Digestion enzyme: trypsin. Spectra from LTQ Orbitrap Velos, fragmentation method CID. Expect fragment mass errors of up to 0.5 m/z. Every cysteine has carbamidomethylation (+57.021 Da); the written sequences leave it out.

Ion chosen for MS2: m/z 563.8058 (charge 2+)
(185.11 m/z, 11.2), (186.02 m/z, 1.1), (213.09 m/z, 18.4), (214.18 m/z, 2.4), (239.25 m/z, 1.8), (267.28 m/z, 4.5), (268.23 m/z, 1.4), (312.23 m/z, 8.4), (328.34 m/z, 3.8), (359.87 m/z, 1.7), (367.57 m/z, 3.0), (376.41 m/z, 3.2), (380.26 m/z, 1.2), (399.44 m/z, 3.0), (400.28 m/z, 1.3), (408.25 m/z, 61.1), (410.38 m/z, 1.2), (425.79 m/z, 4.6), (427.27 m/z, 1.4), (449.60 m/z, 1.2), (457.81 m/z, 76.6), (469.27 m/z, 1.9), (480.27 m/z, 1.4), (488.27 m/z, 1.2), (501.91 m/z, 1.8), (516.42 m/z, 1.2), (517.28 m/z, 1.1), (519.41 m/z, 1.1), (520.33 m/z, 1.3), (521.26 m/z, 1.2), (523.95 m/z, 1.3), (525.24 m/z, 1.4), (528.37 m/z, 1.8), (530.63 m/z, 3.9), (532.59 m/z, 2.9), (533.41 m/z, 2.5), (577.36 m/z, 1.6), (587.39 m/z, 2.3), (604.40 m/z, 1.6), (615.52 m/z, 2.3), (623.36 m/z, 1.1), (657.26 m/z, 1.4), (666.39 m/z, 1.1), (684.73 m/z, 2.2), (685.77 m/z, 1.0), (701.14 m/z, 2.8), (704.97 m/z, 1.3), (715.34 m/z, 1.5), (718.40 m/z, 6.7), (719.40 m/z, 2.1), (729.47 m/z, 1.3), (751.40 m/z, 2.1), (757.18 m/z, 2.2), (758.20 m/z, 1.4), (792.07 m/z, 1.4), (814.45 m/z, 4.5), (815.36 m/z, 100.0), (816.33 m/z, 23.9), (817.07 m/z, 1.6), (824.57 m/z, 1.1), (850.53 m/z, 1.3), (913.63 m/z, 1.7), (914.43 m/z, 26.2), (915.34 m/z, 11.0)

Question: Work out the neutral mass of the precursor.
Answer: Take the m/z, subtract 1.00728, multiply what remains by 2, and you get 1125.597 Da.

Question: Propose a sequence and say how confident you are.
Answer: VIVPNM(+15.99)EFR(+6.02)
Estimated confidence: very strong
Alternative assignments: -

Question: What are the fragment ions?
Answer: {"y2": 328.34, "y5": 718.40, "y6": 815.36, "y6(2+)": 408.25, "y7": 914.43, "y7(2+)": 457.81, "b2": 213.09, "b3": 312.23, "y4-NH3": 587.39, "a2": 185.11, "y5 iso1": 719.40, "y6 iso1": 816.33, "y7 iso1": 915.34}

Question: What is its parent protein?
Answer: Exportin-2 (CSE1L, P55060), residues 347 to 355.

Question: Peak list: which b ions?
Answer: b2 and b3.

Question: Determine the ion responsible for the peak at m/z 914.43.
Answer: The peak at m/z 914.43 belongs to y7, i.e. the last 7 residues (VPNMEFR), charge 1+.